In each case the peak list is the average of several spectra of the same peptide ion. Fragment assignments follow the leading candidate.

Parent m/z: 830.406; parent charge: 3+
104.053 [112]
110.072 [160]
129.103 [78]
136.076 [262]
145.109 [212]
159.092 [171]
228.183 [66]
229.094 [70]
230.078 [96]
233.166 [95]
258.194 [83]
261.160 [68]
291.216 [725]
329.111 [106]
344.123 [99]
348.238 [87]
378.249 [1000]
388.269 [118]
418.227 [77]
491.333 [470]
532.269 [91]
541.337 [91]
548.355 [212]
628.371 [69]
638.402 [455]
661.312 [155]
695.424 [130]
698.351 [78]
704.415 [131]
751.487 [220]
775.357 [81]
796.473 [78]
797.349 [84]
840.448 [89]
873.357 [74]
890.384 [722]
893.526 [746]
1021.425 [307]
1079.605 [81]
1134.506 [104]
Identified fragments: 104.053 = immonium M; 145.109 = tag ion; 229.094 = internal-NN; 230.078 = internal-ND; 233.166 = internal-FL-28; 258.194 = b1; 261.160 = internal-FL; 291.216 = y1; 344.123 = internal-NND; 378.249 = y2; 418.227 = b2; 491.333 = y3; 532.269 = b3; 638.402 = y4; 661.312 = b4; 751.487 = y5; 775.357 = b5; 873.357 = b6-17; 890.384 = b6; 1021.425 = b7; 1134.506 = b8
Possible identities:
#1 [iTRAQ4plex]-LC[Carbamidomethyl]NENDMINNDNFLFLSK[iTRAQ4plex] 0.99
Chemical formula: C102[13C]6H169N27[15N]2O34S2
Calculated mass: 2488.1970 Da
Matched intensity: 65%

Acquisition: Organism(s): Plasmodium falciparum. Spectra were acquired by HCD fragmentation.